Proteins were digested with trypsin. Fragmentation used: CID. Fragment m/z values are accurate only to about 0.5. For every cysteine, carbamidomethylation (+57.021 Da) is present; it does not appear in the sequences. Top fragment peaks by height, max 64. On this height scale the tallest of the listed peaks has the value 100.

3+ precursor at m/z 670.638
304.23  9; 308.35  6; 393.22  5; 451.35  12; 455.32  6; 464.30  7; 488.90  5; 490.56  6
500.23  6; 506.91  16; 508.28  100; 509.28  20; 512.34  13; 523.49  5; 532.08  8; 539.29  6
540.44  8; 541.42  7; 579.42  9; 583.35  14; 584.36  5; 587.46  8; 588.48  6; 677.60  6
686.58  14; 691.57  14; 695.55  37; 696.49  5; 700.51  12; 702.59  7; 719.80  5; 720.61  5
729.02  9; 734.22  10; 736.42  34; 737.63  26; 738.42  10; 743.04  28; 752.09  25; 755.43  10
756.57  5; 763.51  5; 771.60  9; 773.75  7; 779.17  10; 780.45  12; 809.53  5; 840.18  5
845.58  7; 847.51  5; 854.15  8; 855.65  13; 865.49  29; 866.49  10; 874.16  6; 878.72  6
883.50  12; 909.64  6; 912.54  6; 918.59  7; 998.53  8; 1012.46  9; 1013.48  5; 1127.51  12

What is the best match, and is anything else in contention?
VHAFGVGSQDM[Oxidation]EDIGFER (prob. 99%)

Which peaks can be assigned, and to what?
304.23 y(2)+
308.35 b(3)+
451.35 y(3)+
455.32 b(4)+
506.91 y(8)++
508.28 y(4)+
509.28 y(4)+ iso1
512.34 b(5)+
583.35 a(6)+
686.58 b(13)-H2O++
691.57 y(12)-H2O++
695.55 b(13)++
700.51 y(12)++
736.42 y(6)+
743.04 b(14)-H2O++
752.09 b(14)++
755.43 b(8)+
756.57 b(8)+ iso1
771.60 b(15)-H2O++
780.45 b(15)++
847.51 y(7)-H2O+
854.15 b(16)++
865.49 y(7)+
866.49 y(7)+ iso1
883.50 b(9)+
918.59 b(17)++
998.53 b(10)+
1012.46 y(8)+
1013.48 y(8)+ iso1
1127.51 y(9)+

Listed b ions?
b3, b4, b5, b8, b9, b10, b13, b14, b15, b16 and b17.

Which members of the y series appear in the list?
y2, y3, y4, y6, y7, y8, y9 and y12.

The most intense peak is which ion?
It is y(4)+ at m/z 508.28: the last 4 residues (GFER), charge 1+.